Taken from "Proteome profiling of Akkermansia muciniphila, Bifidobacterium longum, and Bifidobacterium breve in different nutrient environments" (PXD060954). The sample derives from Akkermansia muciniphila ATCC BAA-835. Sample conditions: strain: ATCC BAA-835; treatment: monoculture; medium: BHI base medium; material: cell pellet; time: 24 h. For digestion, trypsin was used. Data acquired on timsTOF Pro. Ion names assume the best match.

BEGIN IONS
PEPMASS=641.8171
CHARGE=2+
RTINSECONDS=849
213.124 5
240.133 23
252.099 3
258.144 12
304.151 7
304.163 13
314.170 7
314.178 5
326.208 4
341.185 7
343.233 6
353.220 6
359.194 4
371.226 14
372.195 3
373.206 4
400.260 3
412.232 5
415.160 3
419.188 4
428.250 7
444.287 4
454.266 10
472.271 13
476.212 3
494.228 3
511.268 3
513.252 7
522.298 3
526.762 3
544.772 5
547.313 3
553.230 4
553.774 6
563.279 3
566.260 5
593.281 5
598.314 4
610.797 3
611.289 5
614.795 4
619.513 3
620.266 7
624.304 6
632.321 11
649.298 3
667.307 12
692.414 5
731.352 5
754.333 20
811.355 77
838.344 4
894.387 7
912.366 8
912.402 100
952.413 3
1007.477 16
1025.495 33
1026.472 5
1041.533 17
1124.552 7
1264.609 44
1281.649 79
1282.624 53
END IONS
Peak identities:
| m/z | ion |
|---|---|
| 304.163 | y2 |
| 419.188 | y3 |
| 566.260 | y4 |
| 667.307 | y5 |
| 754.333 | y6 |
| 811.355 | y7 |
| 912.402 | y8 |
| 1025.495 | y9 |
| 513.252 | y9²⁺ |
| 1124.552 | y10 |
| 258.144 | b3 |
| 371.226 | b4 |
| 472.271 | b5 |
| 649.298 | y5-H2O |
| 894.387 | y8-H2O |
| 1007.477 | y9-H2O |
| 553.774 | y10-H2O²⁺ |
| 240.133 | b3-H2O |
| 353.220 | b4-H2O |
| 454.266 | b5-H2O |
| 598.314 | b7-H2O |
| 343.233 | a4 |
| 1282.624 | parent |
| 359.194 | internal LTGS |
Best match: GTVLTGSTFDER
Conf.: secure, 99%
Molecular formula: C54H87N15O21
Monoisotopic mass: 1281.6201 Da
Error: -0.3 ppm
Matched intensity: 59%
Cleavages seen: 9 of 11
Organism: Akkermansia muciniphila
Precursor neutral mass: 1281.620 Da
Residues the ladder does not order: G1-T2, E11-R12